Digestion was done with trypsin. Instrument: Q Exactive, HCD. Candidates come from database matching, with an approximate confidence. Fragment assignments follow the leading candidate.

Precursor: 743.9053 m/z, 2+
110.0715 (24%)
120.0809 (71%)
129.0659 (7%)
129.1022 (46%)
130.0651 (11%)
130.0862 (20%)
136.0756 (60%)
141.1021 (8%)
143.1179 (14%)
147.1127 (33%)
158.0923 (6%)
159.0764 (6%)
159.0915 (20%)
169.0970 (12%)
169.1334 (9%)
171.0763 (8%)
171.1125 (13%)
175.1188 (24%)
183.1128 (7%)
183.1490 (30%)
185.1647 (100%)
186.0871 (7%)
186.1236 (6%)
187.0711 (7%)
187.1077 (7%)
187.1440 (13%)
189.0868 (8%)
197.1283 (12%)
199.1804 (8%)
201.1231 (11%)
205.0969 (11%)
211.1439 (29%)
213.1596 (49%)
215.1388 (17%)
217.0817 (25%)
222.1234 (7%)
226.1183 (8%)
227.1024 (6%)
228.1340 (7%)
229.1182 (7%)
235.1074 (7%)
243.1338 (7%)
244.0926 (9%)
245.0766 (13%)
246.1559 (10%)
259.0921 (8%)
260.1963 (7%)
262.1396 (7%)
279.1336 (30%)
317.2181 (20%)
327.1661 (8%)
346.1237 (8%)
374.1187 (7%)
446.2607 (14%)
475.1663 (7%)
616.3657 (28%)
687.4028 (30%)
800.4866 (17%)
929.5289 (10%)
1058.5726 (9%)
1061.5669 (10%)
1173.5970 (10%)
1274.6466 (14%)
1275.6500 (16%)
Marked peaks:
  147.1127 y1 +K
  260.1963 y2 +L
  317.2181 y3 +G
  446.2607 y4 +E
  616.3657 y6 +GI
  687.4028 y7 +A
  800.4866 y8 +L
  929.5289 y9 +E
  1058.5726 y10 +E
  1173.5970 y11 +D
  1274.6466 y12 +T
  213.1596 b2 +VL
  129.1022 y1-18
  130.0862 y1-17
  185.1647 a2
  346.1237 int TDE
  374.1187 int DEE
  475.1663 int TDEE
  1275.6500 y12 M+1
Plausible peptides:
#1 VLTDEELAGIEGLK (very strong, 99%)
Calculated mass: 1485.7926 Da
Precursor error: +2.3 ppm
Intensity explained: 41%
Bond coverage: 11 of 13
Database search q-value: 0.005
Measured neutral mass: 1485.796 Da